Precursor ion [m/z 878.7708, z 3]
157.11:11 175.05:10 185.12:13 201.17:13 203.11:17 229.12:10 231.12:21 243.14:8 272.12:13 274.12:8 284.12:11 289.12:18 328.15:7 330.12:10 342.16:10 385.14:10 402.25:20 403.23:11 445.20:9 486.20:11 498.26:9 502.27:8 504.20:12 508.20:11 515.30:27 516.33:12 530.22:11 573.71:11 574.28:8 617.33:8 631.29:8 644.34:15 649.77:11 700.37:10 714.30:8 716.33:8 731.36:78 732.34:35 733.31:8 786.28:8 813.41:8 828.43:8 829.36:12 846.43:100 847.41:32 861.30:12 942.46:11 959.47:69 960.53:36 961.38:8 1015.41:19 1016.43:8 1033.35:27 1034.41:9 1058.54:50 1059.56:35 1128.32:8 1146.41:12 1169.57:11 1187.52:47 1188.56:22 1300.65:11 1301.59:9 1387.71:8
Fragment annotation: 175.05 y1 +R | 289.12 y2 +N | 402.25 y3 +I | 515.30 y4 +L | 644.34 y5 +E | 731.36 y6 +S | 846.43 y7 +D | 959.47 y8 +I | 1058.54 y9 +V | 1187.52 y10 +E | 1300.65 y11 +L | 1387.71 y12 +S | 231.12 b2 +TE | 504.20 b5 +SGE | 617.33 b6 +I | 861.30 b8 +DE | 1033.35 b10 +TA | 1146.41 b11 +L | 157.11 y1-H2O | 272.12 y2-NH3 | 385.14 y3-NH3 | 498.26 y4-NH3 | 942.46 y8-NH3 | 1169.57 y10-H2O | 486.20 b5-H2O | 1015.41 b10-H2O | 203.11 a2 | 714.30 b7-H2O or y6-NH3 | 829.36 y7-NH3 or b16-H2O^2 | 516.33 y4+i | 847.41 y7+i | 960.53 y8+i | 1016.43 b10-H2O+i | 1034.41 b10+i | 1059.56 y9+i | 1188.56 y10+i | 1301.59 y11+i
Ranking:
#1 TESGEIDETALTSLEVIDSELINR - confident, 99%
PTMs: none
Bonds covered: 18 of 23
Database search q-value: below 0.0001
Species: Trichodesmium erythraeum
Measured neutral mass: 2633.291 Da

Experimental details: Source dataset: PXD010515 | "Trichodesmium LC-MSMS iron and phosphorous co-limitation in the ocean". Taxonomy: Trichodesmium erythraeum IMS101. The sample: strain: IMS101. Proteolysis: trypsin. Acquisition was done on Orbitrap Fusion. Expect fragment mass errors of up to 0.5 m/z.